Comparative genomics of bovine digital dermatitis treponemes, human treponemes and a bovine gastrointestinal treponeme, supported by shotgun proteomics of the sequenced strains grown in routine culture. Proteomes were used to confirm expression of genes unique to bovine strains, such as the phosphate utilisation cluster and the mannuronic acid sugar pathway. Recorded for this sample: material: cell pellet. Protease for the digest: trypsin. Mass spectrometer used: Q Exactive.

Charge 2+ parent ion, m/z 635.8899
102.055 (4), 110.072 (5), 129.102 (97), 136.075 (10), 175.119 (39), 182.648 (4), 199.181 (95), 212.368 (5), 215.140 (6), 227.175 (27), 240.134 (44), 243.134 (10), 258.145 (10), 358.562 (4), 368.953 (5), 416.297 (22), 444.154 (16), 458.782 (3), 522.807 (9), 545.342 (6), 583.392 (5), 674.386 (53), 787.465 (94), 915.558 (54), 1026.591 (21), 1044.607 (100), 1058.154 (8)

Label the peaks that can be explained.
175.119 = y(1)+ +R, 416.297 = y(3)+ +IK, 545.342 = y(4)+ +E, 674.386 = y(5)+ +E, 787.465 = y(6)+ +I, 915.558 = y(7)+ +K, 1044.607 = y(8)+ +E, 522.807 = y(8)++, 227.175 = b(2)+ +LI, 1026.591 = y(8)-H2O+, 199.181 = a(2)+, 215.140 = internal IE-CO, 240.134 = internal EK-H2O, 243.134 = internal IE, 258.145 = internal EK, 102.055 = E immonium

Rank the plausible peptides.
{"LIEKIEEIKR": "99%"}

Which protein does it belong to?
Aldehyde-alcohol dehydrogenase (adhE, A0A0B7H3C5, Treponema phagedenis), residues 793 to 802.

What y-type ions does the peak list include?
y1, y3, y4, y5, y6, y7 and y8.

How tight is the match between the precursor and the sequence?
The calculated m/z is 635.8901, so the error is -0.3 ppm.

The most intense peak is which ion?
At m/z 1044.607: y(8)+, corresponding to the last 8 residues (EKIEEIKR), charge 1+.